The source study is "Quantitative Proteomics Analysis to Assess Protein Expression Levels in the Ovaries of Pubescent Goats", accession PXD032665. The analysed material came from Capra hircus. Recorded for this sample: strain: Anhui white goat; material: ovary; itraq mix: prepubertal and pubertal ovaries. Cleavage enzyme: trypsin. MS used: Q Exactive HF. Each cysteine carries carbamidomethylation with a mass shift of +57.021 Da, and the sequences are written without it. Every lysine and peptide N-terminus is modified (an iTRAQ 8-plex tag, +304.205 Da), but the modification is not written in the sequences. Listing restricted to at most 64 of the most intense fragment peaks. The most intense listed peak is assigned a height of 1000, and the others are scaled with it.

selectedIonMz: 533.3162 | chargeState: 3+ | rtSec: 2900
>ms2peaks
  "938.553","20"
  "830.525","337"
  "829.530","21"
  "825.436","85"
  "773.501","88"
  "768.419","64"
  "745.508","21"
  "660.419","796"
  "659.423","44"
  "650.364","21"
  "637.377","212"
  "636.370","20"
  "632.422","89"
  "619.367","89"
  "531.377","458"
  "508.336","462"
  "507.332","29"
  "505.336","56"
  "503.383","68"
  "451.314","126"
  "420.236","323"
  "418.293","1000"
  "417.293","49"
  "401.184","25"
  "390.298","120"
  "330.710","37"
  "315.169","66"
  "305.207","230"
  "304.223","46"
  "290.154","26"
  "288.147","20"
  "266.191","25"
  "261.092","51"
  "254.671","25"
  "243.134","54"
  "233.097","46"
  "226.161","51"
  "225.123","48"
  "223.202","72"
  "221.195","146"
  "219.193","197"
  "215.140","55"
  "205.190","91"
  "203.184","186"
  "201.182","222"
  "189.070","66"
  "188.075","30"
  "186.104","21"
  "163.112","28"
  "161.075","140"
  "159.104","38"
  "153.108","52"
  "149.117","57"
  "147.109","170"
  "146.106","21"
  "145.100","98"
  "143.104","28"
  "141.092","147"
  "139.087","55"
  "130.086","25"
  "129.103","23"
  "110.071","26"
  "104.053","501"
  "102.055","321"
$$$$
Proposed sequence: LIELGMEGK
Probability correct: 0.99
Other possibilities: nothing close
Theoretical neutral mass: 1596.9370 Da; Explained intensity: 64%; Species: Capra hircus; Measured neutral mass: 1596.927 Da; Stretches of unproven order: none
Labelled peaks:
  102.055 imm(E)
  104.053 imm(M)
  161.075 GM-CO internal
  189.070 GM internal
  225.123 IE-H2O internal
  226.161 y1++
  243.134 IE internal
  254.671 y2++
  390.298 a1
  418.293 b1
  451.314 y1
  503.383 a2
  508.336 y2
  531.377 b2
  619.367 y3-H2O
  632.422 a3
  637.377 y3
  660.419 b3
  745.508 a4
  768.419 y4
  773.501 b4
  825.436 y5
  830.525 b5